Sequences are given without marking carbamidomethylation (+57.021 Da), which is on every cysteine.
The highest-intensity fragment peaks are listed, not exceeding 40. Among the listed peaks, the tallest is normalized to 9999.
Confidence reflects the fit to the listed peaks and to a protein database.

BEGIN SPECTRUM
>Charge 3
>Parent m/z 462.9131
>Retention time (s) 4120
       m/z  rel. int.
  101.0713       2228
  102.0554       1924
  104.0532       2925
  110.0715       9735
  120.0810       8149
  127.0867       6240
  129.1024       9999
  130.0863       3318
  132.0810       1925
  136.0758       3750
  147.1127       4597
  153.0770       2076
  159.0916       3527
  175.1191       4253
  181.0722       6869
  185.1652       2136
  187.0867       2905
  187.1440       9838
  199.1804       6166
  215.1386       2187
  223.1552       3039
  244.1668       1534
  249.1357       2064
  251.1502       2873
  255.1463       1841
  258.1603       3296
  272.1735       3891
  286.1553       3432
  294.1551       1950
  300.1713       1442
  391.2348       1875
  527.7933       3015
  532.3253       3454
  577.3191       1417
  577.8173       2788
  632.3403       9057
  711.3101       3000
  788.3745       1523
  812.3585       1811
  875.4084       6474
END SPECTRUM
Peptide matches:
- VWLISGEDDKPK, probability 90%
Modifications: none
Elemental formula: C63H99N15O20
Precursor mass error: -1.2 ppm
Matched intensity: 26%
Bonds covered: 5 of 11
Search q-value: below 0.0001
Source protein: WD repeat-containing protein 54 beta-propeller domain-containing protein (NEMVEDRAFT_v1g166198, A7S438)
Protein positions: 271-282
Protein's organism: Nematostella vectensis
Measured neutral mass: 1385.717 Da
Ions assigned: 102.0554 [imm. E]; 129.1024 [y1-H2O]; 130.0863 [y1-NH3]; 147.1127 [y1]; 159.0916 [imm. W]; 244.1668 [y2]; 258.1603 [a2]; 286.1553 [b2]; 788.3745 [y7]; 875.4084 [y8]

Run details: Derived from Nematostella vectensis. Proteolysis: trypsin. Fragmentation by HCD; spectra measured on Q Exactive.